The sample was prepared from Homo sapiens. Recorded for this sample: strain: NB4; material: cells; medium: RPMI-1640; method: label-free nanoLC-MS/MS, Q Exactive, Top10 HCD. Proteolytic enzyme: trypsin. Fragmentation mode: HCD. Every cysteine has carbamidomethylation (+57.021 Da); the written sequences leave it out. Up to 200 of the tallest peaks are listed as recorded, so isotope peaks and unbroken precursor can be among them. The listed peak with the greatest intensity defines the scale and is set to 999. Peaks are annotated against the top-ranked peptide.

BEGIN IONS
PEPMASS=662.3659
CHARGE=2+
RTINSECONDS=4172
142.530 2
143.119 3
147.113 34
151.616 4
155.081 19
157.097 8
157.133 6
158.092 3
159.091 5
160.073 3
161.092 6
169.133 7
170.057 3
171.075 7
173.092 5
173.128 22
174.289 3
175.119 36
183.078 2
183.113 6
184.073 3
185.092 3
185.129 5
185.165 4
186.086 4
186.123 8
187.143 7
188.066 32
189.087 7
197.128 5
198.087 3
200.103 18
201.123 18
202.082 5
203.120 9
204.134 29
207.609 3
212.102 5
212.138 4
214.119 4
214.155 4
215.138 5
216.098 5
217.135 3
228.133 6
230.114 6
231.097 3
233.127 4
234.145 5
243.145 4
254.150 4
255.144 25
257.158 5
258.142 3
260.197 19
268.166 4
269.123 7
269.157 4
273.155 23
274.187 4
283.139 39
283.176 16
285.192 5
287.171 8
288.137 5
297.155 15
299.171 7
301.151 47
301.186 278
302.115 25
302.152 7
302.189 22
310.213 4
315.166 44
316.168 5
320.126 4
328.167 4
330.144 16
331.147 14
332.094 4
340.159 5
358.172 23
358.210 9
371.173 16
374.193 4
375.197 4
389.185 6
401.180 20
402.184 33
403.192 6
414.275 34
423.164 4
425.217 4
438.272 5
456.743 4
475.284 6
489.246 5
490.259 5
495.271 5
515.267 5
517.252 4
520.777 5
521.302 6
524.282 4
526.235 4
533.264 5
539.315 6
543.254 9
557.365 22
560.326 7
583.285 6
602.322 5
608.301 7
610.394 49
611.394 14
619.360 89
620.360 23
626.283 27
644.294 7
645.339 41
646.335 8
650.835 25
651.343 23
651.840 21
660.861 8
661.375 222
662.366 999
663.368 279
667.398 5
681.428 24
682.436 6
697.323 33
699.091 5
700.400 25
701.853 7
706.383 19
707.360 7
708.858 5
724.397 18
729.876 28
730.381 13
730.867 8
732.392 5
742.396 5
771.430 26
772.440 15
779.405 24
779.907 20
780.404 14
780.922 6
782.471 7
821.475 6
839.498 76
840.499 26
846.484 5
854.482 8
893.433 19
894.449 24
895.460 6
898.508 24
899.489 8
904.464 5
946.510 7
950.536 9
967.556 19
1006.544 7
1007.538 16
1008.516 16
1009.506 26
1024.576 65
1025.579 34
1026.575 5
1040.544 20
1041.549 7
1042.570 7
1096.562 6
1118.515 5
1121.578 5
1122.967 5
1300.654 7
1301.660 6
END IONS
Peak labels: 147.113 y1 +K, 204.134 y2 +G, 301.186 y3 +P, 414.275 y4 +L, 610.394 y6 +PV, 681.428 y7 +A, 782.471 y8 +T, 839.498 y9 +G, 967.556 y10 +Q, 1024.576 y11 +G, 186.123 y2-H2O, 283.176 y3-H2O, 950.536 y10-NH3, 560.326 y12-H2O^2, 626.283 b7-NH3, 893.433 b10-NH3, 662.366 precursor^2, 212.102 internal GTA-H2O, 230.114 internal GTA, 258.142 internal SLG, 268.166 internal APV, 299.171 internal LGQ, 310.213 internal PVL, 358.172 internal QGTA, 302.189 y3 iso1, 611.394 y6 iso1, 682.436 y7 iso1, 840.499 y9 iso1, 1025.579 y11 iso1, 1026.575 y11 iso2
Interpretation: [Acetyl]-GSLGQGTAPVLPGK, 0.99
Modified residues: acetylation on the N-terminus
Molecular formula: C58H98N16O19
Monoisotopic mass: 1322.7194 Da
Explained intensity: 46%
Bond coverage: 10 of 13
Species: Homo sapiens
Order not fixed by the main ion series: G1-L3, P9-V10